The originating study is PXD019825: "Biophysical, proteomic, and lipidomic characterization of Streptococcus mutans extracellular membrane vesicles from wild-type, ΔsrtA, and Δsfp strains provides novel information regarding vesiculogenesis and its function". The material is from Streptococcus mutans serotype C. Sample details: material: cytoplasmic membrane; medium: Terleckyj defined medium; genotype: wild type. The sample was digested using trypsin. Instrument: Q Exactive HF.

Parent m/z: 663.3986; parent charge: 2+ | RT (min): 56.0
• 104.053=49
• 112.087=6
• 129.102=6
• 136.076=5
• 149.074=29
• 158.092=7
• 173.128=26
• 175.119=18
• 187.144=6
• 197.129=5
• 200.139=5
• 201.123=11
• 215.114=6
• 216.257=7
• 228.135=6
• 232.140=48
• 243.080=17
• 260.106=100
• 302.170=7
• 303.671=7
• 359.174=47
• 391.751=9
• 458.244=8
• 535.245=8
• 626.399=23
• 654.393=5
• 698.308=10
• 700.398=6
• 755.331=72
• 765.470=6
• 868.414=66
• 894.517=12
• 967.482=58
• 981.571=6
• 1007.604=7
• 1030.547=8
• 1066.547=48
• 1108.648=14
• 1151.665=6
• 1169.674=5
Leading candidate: SITLERPALLGR (prob. 99%)
Modified residues: none | Matched intensity: 27% | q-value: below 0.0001 | Observed mass: 1324.783 Da | Order not shown by the fragments: S1-I2, L4-E5, P7-L9
Peak labels:
112.087,Imm-R-NH3
158.092,y1-NH3
173.128,a2
175.119,y1
201.123,b2
215.114,y2-NH3
232.140,y2
302.170,b3
391.751,y7(2+)
626.399,y6
654.393,p-H2O(2+)
700.398,b6
765.470,y7-NH3
894.517,y8-NH3
981.571,b9
1007.604,y9-NH3
1108.648,y10-NH3
Further peaks fit a co-eluting peptide: MQVVLGYSTDGR (2+), giving b2 260.106, b3 359.174, b4 458.244, y5 535.245, y6 698.308, y7 755.331, y8 868.414, y9 967.482, y10 1066.547